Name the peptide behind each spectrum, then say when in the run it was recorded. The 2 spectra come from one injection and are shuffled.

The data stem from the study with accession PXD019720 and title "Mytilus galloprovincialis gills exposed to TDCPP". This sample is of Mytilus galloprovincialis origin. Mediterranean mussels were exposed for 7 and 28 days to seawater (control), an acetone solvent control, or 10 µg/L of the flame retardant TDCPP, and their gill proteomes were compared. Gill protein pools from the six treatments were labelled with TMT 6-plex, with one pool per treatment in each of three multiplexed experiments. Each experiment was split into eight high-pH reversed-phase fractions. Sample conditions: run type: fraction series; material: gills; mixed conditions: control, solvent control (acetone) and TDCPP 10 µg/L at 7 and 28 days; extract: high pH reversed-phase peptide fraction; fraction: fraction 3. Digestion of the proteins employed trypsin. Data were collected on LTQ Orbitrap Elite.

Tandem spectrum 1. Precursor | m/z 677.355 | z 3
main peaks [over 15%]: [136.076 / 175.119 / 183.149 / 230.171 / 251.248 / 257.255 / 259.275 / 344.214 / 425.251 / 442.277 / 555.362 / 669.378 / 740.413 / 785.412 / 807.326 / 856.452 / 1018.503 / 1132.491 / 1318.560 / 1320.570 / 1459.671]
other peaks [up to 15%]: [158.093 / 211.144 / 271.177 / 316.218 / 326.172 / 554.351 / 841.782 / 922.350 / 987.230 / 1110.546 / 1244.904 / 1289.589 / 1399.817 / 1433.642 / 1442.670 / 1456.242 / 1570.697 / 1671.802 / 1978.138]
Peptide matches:
1. (+229.16)-NPIDAYDRADDIPGLR (99%)
Matched peaks: 136.076: imm. Y, 158.093: y(1)-NH3, 175.119: y(1), 183.149: PI-CO internal, 211.144: PI internal, 230.171: cleaved tag, 271.177: y(2)-NH3, 316.218: a(1), 326.172: PID internal, 344.214: b(1), 425.251: y(4)-NH3, 442.277: y(4), 554.351: b(3), 555.362: y(5), 669.378: b(4), 740.413: b(5), 785.412: y(7), 856.452: y(8), 1018.503: b(7), 1110.546: y(10)-NH3, 1459.671: y(13)-NH3
tR = 132.1 min

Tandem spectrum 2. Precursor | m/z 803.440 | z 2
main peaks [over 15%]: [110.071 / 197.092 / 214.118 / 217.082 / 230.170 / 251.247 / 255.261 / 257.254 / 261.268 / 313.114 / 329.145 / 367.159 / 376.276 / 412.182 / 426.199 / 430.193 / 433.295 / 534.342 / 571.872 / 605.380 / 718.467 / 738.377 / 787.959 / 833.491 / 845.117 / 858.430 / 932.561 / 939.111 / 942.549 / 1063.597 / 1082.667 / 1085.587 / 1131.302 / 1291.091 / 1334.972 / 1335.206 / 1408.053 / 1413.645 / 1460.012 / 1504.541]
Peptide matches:
1. VNDTIMVDIATGK(+229.16) (99%)
Matched peaks: 197.092: b(2)-NH3, 214.118: b(2), 230.170: cleaved tag, 329.145: b(3), 376.276: y(1), 412.182: b(4)-H2O, 430.193: b(4), 433.295: y(2), 534.342: y(3), 605.380: y(4), 718.467: y(5), 833.491: y(6), 932.561: y(7), 1063.597: y(8)
tR = 141.0 min